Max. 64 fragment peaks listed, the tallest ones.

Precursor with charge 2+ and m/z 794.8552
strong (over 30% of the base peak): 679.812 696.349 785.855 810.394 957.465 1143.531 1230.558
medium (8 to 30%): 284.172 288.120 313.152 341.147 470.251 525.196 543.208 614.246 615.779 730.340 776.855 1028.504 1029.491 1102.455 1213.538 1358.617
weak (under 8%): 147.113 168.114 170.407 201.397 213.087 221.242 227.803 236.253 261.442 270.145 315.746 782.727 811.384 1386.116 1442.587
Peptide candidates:
- ETGASDAFNPEWHK	0.99
Modified residues: none
Chemical formula: C70H97N19O24
Precursor mass error: +0.3 ppm
Explained intensity: 82%
Bond coverage: 12 of 13
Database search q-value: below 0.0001
Source protein: Aminopeptidase (pepN, A0A0D8FXE1)
Protein positions: 331-344
Measured neutral mass: 1587.696 Da
Cleavage: one end was not made by the enzyme
Order not fixed by the main ion series: P10-E11
Fragment matches:
y(1) 147.113
y(2) 284.172
y(3) 470.251
y(5) 696.349
y(6) 810.394
y(7) 957.465
y(8) 1028.504
y(9) 1143.531
y(10) 1230.558
y(10)++ 615.779
y(12) 1358.617
y(12)++ 679.812
y(13)++ 730.340
b(3) 288.120
b(13) 1442.587
y(10)-NH3 1213.538
b(2)-H2O 213.087
b(4)-H2O 341.147
b(6)-H2O 543.208
b(7)-H2O 614.246
parent-H2O++ 785.855

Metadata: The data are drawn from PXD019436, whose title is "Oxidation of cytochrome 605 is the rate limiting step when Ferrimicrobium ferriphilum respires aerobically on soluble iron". Organism of origin: Ferrimicrobium acidiphilum DSM 19497. Recorded for this sample: strain: DSM 19497; material: cells. Digestion protease: trypsin. Recorded with HCD fragmentation (instrument: Orbitrap Fusion).